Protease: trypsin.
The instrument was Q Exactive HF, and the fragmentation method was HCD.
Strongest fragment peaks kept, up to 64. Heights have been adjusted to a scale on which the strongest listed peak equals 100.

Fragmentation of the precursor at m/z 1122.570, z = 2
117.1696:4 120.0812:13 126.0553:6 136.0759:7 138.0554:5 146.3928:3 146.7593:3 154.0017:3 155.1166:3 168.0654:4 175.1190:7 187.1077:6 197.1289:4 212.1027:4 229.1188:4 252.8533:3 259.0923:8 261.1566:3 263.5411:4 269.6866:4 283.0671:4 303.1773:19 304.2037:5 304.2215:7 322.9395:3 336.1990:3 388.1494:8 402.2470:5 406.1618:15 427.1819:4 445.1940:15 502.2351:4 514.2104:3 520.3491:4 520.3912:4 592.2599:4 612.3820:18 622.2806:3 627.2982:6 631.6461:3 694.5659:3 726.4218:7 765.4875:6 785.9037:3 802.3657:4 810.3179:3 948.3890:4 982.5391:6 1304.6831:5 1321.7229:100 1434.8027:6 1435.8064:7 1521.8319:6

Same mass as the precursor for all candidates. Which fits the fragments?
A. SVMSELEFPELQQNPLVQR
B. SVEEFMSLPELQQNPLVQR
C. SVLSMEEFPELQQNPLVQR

Chosen: B (SVEEFMSLPELQQNPLVQR). Matched b and y ions by option: 8 for A, 12 for B and 8 for C.

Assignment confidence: 99%
Ion assignments: y_11 (1321.72) | y_2 (303.18) | y_5 (612.38) | b_4 (445.19) | internal EEF (406.16) | F immonium (120.08) | internal EE (259.09) | internal EEF-H2O (388.15) | y_6 (726.42) | y_12 isotope (1435.81) | y_1 (175.12) | b_2 (187.11) | y_13 (1521.83) | y_12 (1434.80) | y_8 (982.54) | y_3 (402.25) | y_11-NH3 (1304.68) | b_4-H2O (427.18) | internal VE (229.12) | internal NP (212.10) | b_5 (592.26)